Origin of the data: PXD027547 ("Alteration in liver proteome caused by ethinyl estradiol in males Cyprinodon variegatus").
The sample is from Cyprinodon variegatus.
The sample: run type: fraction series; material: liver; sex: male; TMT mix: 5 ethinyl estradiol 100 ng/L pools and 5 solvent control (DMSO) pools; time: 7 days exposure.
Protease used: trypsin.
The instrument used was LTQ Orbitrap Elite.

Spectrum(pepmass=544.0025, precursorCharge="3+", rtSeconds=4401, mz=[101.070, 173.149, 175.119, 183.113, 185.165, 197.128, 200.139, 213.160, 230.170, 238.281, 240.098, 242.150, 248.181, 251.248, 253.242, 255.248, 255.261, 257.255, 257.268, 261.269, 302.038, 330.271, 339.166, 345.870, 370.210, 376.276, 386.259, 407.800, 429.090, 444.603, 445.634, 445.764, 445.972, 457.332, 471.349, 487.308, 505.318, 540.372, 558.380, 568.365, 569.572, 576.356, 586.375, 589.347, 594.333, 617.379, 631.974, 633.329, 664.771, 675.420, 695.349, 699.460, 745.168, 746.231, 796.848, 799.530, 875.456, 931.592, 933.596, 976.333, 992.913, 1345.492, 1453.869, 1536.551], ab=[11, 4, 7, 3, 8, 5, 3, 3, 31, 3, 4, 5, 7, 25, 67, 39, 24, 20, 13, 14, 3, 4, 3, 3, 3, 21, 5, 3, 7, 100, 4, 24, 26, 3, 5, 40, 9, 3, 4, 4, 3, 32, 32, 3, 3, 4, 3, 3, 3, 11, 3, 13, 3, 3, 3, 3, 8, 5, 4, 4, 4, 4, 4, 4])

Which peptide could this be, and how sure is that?
  EK[TMT6plex]VLQQVAEK[TMT6plex] (confidence 98%)

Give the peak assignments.
101.070 imm(Q)
230.170 whole tag
370.210 int LQQ
376.276 y1
487.308 b2
505.318 y2
558.380 a3
568.365 b3-H2O
576.356 y3
586.375 b3
675.420 y4
699.460 b4

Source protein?
Hydroxysteroid (11-beta) dehydrogenase 1-like a (A0A3Q2EB23), residues 67 to 76.